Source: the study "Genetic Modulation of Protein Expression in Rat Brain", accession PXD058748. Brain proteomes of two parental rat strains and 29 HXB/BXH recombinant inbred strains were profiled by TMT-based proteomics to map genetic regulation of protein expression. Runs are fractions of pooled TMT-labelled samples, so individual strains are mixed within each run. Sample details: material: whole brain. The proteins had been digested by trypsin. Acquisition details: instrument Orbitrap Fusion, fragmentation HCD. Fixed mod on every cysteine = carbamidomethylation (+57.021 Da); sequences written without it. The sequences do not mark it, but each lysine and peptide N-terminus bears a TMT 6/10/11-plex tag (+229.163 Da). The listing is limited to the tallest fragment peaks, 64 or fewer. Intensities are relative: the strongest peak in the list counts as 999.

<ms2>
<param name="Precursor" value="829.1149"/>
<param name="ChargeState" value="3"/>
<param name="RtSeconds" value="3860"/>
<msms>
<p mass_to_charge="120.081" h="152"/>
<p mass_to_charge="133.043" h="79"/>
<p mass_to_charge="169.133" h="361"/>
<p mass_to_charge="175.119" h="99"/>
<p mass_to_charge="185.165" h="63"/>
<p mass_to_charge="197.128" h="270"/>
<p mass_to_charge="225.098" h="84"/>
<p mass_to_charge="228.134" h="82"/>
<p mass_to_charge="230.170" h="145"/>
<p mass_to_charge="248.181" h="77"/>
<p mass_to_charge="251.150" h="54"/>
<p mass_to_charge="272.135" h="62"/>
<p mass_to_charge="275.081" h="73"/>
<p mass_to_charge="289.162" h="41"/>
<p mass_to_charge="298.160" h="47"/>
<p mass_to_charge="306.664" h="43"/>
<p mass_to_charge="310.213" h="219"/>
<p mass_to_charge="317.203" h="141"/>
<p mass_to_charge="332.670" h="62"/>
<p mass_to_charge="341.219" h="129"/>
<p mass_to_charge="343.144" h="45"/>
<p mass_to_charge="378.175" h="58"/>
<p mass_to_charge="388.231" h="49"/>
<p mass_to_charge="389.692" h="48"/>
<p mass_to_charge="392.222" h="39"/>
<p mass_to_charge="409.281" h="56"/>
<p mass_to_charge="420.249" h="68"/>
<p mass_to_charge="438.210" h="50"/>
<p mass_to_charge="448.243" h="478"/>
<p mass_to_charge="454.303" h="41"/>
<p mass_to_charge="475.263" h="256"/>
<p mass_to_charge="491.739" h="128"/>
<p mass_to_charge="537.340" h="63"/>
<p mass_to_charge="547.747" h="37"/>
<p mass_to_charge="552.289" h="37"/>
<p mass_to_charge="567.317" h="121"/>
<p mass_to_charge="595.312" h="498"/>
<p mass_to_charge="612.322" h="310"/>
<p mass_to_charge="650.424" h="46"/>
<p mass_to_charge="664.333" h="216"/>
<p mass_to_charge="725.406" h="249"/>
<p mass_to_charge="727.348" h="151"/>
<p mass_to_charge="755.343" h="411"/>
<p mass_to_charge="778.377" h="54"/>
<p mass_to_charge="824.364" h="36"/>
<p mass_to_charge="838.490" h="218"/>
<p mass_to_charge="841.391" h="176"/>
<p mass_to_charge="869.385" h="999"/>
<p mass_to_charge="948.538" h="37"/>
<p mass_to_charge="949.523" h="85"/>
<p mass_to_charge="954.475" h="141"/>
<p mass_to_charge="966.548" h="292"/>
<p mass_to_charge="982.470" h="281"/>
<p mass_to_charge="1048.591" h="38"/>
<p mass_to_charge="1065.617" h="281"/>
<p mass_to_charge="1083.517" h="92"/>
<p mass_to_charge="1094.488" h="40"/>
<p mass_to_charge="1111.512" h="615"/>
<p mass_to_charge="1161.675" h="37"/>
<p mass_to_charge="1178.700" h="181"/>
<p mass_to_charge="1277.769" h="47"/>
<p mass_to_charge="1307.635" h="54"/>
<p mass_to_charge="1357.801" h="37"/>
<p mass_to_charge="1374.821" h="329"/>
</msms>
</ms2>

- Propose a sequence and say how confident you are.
  1. SMFCNLEPVLVQLIHSVNR (prob. 99%)

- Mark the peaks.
  869.39: b5
1111.51: b7
595.31: b3
448.24: b2
755.34: b4
169.13: int. PV-CO
1374.82: y12
612.32: y5
966.55: y8
1065.62: y9
982.47: b6
197.13: int. PV
475.26: y4
725.41: y6
310.21: int. PVL
838.49: y7
1178.70: y10
841.39: a5
120.08: immonium F
727.35: a4
230.17: cleaved tag
317.20: b1
954.48: a6
341.22: int. LVQ
567.32: a3
175.12: y1
1083.52: a7
949.52: y8-NH3
225.10: int. HS
228.13: int. NL
133.04: immonium C(cam)
275.08: int. CN
420.25: a2
537.34: int. PVLVQ
272.14: y2-NH3
409.28: int. PVLV
1307.64: b9
251.15: int. IH
438.21: int. HSVN
388.23: y3
1277.77: y11
650.42: int. PVLVQL
306.66: y5²⁺
289.16: y2
454.30: int. LVQL
1094.49: b7-NH3
1048.59: y9-NH3
1161.68: y10-NH3
948.54: y8-H2O
1357.80: y12-NH3